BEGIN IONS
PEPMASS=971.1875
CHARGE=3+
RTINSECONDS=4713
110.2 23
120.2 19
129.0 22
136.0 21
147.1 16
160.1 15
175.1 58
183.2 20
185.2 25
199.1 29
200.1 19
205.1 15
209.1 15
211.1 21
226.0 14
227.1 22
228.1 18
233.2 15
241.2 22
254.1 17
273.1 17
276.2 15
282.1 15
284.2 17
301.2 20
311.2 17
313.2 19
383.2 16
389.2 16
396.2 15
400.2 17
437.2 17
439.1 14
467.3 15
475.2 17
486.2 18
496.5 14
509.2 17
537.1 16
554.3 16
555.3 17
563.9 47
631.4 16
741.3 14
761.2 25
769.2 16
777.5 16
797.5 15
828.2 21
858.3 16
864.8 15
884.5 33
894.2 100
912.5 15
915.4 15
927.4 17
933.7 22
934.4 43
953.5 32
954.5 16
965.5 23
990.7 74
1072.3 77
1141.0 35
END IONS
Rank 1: MTPSSQHYLVITALGADRPGIVNTITR
Chance of being right: 0.99
Calculated mass: 2910.5386 Da | Cleavages seen: 12 of 26 | Precursor neutral mass: 2910.541 Da
Peak annotations: {"1072.3": "y20^2+", "990.7": "y19^2+", "175.1": "y1", "563.9": "y10^2+", "934.4": "y18^2+", "1141.0": "y21^2+", "884.5": "y17^2+", "953.5": "y9-17", "110.2": "imm H", "965.5": "precursor-18^3+", "828.2": "y16^2+", "136.0": "imm Y", "486.2": "b5-18 or y9^2+", "954.5": "y9-17 13C", "777.5": "y15^2+", "389.2": "y3", "233.2": "b2", "276.2": "y2", "915.4": "b8-17", "205.1": "a2"}

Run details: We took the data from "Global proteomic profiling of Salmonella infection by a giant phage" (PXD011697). The analysed material came from Salmonella phage SPN3US. Recorded for this sample: material: cells; medium: M9CA medium with glucose. Protein cleavage by trypsin. Spectra were acquired on Orbitrap Fusion Lumos. Fragment tolerance: 0.5 m/z.